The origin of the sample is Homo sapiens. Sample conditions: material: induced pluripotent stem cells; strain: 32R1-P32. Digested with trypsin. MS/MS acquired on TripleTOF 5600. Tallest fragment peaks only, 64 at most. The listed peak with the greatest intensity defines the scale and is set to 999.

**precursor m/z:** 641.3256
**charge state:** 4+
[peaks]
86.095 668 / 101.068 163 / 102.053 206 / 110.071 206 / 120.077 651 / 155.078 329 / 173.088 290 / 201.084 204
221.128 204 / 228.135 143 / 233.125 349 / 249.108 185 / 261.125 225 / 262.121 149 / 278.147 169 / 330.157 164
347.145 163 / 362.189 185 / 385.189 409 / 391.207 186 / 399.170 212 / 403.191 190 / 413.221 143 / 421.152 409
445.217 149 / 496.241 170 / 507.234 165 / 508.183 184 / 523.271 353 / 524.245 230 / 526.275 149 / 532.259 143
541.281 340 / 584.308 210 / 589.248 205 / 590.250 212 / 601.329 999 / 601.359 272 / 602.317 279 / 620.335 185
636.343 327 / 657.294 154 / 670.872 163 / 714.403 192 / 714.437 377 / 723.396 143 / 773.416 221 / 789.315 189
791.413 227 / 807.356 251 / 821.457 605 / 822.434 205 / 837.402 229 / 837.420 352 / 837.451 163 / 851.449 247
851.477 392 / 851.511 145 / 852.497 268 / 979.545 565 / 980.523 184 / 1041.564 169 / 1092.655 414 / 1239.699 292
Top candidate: QALNNLQSTFSGFGFINSENVFK
Assignment confidence: 60%
Measured neutral mass: 2561.273 Da
Peak labels: y5 = 636.34; y6^2 = 362.19; y7 = 837.40; b5 = 541.28; b5-H2O = 523.27; b5-NH3 = 524.25; b8-H2O = 851.45; imm L/I = 86.10; imm E = 102.05